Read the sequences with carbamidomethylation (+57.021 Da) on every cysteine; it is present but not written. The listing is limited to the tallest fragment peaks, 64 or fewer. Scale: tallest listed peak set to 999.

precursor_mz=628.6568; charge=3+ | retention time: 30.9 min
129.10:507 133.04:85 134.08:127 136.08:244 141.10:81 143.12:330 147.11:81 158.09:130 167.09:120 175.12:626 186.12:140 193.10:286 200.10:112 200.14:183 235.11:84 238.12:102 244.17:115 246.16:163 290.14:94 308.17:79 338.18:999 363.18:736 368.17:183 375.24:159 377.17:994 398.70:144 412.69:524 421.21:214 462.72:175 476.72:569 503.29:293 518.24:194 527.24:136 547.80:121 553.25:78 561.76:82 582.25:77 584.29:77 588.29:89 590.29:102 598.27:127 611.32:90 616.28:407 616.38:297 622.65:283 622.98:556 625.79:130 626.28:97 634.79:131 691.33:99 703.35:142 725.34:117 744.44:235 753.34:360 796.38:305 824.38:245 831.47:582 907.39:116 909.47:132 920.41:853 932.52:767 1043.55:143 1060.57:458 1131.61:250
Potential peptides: {"REWGSHAQTSQIQSIR": 0.99}
Modified residues: none
Chemical formula: C79H126N28O26
Backbone bonds with an ion: 10 of 15
Protein match: Beta-crystallin A3 (CRYBA1, P05813)
Location: 196-211
Protein's organism: Homo sapiens
Precursor neutral mass: 1882.949 Da
Peptide ends: one end was not made by the enzyme
Annotated peaks: 377.17 (b6 2+), 932.52 (y8), 175.12 (y1), 831.47 (y7), 476.72 (b8 2+), 622.98 (p-NH3 3+), 412.69 (b7 2+), 1060.57 (y9), 616.28 (b5), 753.34 (b6), 796.38 (a7), 616.38 (y5), 503.29 (y4), 622.65 (p-H2O 3+), 1131.61 (y10), 824.38 (b7), 744.44 (y6), 518.24 (b9-H2O 2+), 368.17 (b6-H2O 2+), 375.24 (y3), 1043.55 (y9-NH3), 527.24 (b9 2+), 634.79 (b11 2+), 158.09 (y1-NH3), 625.79 (b11-H2O 2+), 598.27 (b5-H2O), 725.34 (a6), 200.10 (int AQ), 691.33 (b12 2+), 626.28 (b11-NH3 2+), 561.76 (b10-H2O 2+)

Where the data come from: The sample was prepared from Homo sapiens. Recorded for this sample: material: lens fiber cells; extract: urea-insoluble fraction; lens region: inner nucleus. Cleavage enzyme: trypsin. Peptides were fragmented with HCD and the spectra were recorded on Q Exactive.